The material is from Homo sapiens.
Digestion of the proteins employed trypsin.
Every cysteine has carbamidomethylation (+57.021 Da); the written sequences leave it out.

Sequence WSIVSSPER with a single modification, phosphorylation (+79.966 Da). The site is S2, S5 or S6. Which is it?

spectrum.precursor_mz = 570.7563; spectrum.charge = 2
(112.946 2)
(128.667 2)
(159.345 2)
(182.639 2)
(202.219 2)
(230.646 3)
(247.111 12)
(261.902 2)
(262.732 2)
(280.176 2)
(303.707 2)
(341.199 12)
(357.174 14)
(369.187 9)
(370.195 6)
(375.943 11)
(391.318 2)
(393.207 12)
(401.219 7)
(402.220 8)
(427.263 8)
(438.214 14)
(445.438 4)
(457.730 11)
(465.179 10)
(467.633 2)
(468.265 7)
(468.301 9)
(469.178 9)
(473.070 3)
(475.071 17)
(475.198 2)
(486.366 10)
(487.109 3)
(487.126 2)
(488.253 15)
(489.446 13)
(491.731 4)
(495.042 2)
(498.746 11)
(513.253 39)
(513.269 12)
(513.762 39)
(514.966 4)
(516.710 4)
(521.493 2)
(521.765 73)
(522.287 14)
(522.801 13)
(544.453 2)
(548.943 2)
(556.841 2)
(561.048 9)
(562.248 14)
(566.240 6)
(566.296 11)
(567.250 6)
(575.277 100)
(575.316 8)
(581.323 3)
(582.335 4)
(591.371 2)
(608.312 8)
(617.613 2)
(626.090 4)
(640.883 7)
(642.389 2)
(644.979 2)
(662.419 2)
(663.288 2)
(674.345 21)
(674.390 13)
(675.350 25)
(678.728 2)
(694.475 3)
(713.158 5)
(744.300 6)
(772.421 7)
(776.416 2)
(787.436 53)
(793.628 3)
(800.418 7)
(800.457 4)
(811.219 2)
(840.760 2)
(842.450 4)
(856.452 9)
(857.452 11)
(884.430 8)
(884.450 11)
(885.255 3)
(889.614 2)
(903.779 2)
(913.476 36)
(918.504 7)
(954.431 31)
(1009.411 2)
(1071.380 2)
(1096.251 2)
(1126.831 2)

With the modification at S2, the peptide reads WS[Phospho]IVSSPER. The observation of y5 at 575.277, y6 at 674.345 and y7 at 787.436 is consistent with S2 and inconsistent with S5. Putting the modification on S2 matches y5 at 575.277, y6 at 674.345 and y7 at 787.436; putting it on S6 does not.

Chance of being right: 0.99
Fragment annotation: b3-98 369.187, y3 401.219, b4-98 468.265, y4 488.253, precursor-98^2 521.765, precursor-17^2 562.248, b4 566.240, y5 575.277, y6 674.345, y7 787.436, y8-98 856.452, y8 954.431